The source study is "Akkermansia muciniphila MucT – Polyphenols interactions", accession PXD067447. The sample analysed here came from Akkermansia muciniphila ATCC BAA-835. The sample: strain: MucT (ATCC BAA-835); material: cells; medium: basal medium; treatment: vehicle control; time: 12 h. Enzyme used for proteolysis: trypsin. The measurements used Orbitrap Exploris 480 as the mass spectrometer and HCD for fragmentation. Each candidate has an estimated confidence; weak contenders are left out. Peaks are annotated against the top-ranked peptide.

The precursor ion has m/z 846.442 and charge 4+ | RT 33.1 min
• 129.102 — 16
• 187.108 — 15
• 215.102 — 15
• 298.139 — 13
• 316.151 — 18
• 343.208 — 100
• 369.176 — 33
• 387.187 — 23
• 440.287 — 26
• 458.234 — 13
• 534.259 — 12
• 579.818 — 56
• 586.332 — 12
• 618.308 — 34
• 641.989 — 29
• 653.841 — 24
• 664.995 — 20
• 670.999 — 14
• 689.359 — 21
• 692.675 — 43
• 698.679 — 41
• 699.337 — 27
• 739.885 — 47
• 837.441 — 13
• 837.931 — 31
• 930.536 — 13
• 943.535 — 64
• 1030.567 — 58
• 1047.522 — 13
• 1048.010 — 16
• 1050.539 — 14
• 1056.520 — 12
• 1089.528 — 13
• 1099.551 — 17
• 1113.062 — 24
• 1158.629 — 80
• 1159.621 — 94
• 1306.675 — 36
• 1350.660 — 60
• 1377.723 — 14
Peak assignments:
- EAP internal, 298.139
- LDAS internal, 387.187
- y10²⁺, 579.818
- b16³⁺, 618.308
- b17³⁺, 641.989
- b18³⁺, 670.999
- y8, 930.536
- b19-H2O²⁺, 1047.522
- b19-NH3²⁺, 1048.010
- b19²⁺, 1056.520
- b20²⁺, 1113.062
- y10, 1158.629
Sequences that fit:
* RVERGEAPLFNSHMLDASTLPMAENLKLSR (prob. 0.60)
Measured neutral mass: 3381.739 Da